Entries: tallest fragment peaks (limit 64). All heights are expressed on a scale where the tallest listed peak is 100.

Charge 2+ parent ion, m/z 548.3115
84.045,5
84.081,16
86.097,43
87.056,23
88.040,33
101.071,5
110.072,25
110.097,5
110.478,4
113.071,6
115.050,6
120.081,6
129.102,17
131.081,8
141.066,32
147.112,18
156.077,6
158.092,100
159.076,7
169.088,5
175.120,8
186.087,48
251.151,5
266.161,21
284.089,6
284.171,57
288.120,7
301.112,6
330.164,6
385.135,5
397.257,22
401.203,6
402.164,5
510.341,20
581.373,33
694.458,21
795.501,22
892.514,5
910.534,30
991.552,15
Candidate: NADTLALLHK
Estimated confidence: 99%
Modifications: none; Calculated mass: 1094.6084 Da; Explained intensity: 84%; Bonds covered: 8 of 9; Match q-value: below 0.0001; Protein: STI1 domain-containing protein (CHLRE_03g189950v5, A0A2K3DY96); Species: Chlamydomonas reinhardtii; Measured neutral mass: 1094.608 Da; Residues the ladder does not order: N1-A2
Labelled peaks: 84.08: Imm-K-NH3, 86.10: Imm-L/I, 87.06: a1+, 88.04: Imm-D, 110.07: Imm-H, 129.10: y1-H2O+, 147.11: y1+, 158.09: a2+, 186.09: b2+, 251.15: internal LH, 266.16: y2-H2O+, 284.09: b3-NH3+, 284.17: y2+, 288.12: internal ADT, 301.11: b3+, 330.16: internal DTL, 385.14: b4-NH3+, 397.26: y3+, 401.20: internal ADTL, 402.16: b4+, 510.34: y4+, 581.37: y5+, 694.46: y6+, 795.50: y7+, 892.51: y8-H2O+, 910.53: y8+

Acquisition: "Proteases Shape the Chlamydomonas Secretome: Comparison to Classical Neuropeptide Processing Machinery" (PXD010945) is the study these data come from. Organism(s): Chlamydomonas reinhardtii. Sample details: material: soluble secretome of mating gametes; extract: SDS-PAGE gel slice, tryptic digest. The protease here was trypsin. The spectra were recorded on Orbitrap Fusion.